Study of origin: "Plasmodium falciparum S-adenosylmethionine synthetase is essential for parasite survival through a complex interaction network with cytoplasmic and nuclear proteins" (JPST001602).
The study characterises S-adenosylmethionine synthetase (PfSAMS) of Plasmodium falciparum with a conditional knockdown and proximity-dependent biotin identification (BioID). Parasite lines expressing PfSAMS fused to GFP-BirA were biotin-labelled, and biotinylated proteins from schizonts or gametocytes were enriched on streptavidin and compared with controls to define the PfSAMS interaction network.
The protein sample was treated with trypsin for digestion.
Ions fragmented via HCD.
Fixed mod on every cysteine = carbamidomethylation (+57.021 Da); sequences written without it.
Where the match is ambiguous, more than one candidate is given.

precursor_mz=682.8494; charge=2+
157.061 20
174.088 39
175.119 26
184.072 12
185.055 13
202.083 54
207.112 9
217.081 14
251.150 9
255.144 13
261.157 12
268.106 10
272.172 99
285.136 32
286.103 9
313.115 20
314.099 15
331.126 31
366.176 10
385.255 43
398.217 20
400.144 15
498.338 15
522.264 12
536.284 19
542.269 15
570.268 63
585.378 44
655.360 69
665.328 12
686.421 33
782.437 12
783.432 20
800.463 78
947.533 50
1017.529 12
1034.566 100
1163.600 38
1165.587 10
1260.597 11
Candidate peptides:
#1 NSESFNTSIIPR [0.99]
Chemical formula: C58H93N17O21 | Calculated monoisotopic mass: 1363.6732 Da | Matched intensity: 69% | Bond coverage: 10 of 11 | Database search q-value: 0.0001 | Residues whose order the peaks leave open: N1-S2
Fragment assignments: y9 1034.566, y2 272.172, y7 800.463, b2 202.083, y8 947.533, y5 585.378, y3 385.255, a2 174.088, y10 1163.600, y6 686.421, b3 331.126, y1 175.119, y7-NH3 783.432, b3-H2O 313.115, b4-H2O 400.144, y4 498.338, b3-NH3 314.099, SE internal 217.081, b2-NH3 185.055, y2-NH3 255.144, y9-NH3 1017.529, b2-H2O 184.072